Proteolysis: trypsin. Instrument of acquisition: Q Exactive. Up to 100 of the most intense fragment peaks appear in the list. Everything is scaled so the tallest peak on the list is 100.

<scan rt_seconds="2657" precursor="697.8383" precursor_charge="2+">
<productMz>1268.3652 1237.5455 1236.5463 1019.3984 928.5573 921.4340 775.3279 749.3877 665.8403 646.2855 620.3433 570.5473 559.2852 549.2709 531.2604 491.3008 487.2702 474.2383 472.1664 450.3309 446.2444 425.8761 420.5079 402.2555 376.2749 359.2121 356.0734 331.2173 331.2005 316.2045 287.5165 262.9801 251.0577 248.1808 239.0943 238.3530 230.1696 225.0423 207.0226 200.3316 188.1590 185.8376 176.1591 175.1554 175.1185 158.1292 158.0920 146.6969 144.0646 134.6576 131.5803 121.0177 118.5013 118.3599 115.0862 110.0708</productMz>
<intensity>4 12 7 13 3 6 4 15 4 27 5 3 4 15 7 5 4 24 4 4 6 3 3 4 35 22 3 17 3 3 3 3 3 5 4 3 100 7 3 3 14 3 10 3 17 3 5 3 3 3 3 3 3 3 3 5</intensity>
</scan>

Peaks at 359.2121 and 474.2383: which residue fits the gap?
The residue matching the gap of 115.0262 is aspartate (D), residue mass 115.0269.

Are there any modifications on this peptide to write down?
Yes. To be listed: a TMT 6/10/11-plex tag on the N-terminus, deamidation on N4 and a TMT 6/10/11-plex tag on K8.

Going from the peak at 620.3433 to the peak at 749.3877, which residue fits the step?
The gap is 129.0444, which matches glutamate (E), residue mass 129.0426.

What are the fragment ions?
376.2749 is y1 +K(tmt) | 491.3008 is y2 +D | 620.3433 is y3 +E | 749.3877 is y4 +E | 921.4340 is y6 +GN(deam) | 359.2121 is b1 +(tmt)-E | 474.2383 is b2 +D | 531.2604 is b3 +G | 646.2855 is b4 +N(deam) | 775.3279 is b5 +E | 1019.3984 is b7 +ED | 331.2173 is a1 | 446.2444 is a2 | 230.1696 is tag ion

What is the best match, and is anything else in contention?
(tmt)-EDGN(deam)EEDK(tmt) 99%

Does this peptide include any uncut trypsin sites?
None present.

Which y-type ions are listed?
y1, y2, y3, y4 and y6.